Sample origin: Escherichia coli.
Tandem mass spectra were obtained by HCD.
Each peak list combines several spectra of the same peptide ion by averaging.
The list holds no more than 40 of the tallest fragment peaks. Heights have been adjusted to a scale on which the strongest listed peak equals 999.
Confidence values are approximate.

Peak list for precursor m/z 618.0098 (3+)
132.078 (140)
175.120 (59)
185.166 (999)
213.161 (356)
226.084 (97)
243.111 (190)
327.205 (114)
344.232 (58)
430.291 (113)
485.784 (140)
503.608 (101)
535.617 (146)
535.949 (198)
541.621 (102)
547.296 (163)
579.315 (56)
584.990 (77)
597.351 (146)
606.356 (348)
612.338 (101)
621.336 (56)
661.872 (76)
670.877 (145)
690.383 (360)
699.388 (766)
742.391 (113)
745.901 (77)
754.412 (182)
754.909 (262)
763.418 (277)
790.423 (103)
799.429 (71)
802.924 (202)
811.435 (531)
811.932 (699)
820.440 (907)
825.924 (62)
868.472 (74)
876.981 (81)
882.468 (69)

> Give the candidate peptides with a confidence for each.
VINQGEGAIPARTDRVR (99%)

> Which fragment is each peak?
175.120 [y1] | 430.291 [y3] | 485.784 [y8^2] | 606.356 [y11^2] | 670.877 [y12^2] | 699.388 [y13^2] | 763.418 [y14^2] | 820.440 [y15^2] | 547.296 [y15^3] | 876.981 [y16^2] | 584.990 [y16^3] | 213.161 [b2] | 327.205 [b3] | 882.468 [b9] | 597.351 [y11-H2O^2] | 661.872 [y12-H2O^2] | 690.383 [y13-H2O^2] | 754.412 [y14-H2O^2] | 754.909 [y14-NH3^2] | 811.435 [y15-H2O^2] | 811.932 [y15-NH3^2] | 868.472 [y16-NH3^2] | 185.166 [a2] | 612.338 [parent-NH3^3] | 243.111 [int. NQ]